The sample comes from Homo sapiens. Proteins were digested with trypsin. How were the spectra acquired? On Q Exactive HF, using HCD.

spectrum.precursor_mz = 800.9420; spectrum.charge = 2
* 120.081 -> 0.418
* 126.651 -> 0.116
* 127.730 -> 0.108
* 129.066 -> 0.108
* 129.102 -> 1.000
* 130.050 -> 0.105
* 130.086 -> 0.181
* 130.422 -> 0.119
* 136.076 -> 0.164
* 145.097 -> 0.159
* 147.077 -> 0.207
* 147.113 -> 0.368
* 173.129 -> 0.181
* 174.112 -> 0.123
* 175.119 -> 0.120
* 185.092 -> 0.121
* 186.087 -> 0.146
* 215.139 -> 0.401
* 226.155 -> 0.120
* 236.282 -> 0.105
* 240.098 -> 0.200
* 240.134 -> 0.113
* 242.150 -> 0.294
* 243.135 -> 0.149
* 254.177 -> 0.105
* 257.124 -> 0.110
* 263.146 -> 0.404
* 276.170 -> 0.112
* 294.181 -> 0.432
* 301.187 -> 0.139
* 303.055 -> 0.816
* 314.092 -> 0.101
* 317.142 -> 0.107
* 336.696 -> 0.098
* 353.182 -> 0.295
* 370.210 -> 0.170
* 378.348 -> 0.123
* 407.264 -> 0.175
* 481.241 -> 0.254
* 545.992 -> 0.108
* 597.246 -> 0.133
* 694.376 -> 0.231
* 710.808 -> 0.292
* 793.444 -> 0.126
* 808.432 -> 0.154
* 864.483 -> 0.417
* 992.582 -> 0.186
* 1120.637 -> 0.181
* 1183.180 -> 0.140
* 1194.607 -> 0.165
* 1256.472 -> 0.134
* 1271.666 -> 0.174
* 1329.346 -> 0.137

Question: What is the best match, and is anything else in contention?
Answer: [-17.0265]-QQLQQKAVASEIFK
Probability correct: 0.99

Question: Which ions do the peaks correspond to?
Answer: y1 147.11 | y2 294.18 | y3 407.26 | y6 694.38 | y7 793.44 | y8 864.48 | y9 992.58 | y10 1120.64 | b2 240.10 | b3 353.18 | b4 481.24 | b7 808.43 | b11 1194.61 | y1-H2O 129.10 | y1-NH3 130.09 | y2-H2O 276.17 | int. AVA 242.15 | int. QLQ 370.21 | imm. F 120.08

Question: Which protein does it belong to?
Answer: Unconventional myosin-Ic (MYO1C, O00159), residues 869 to 882.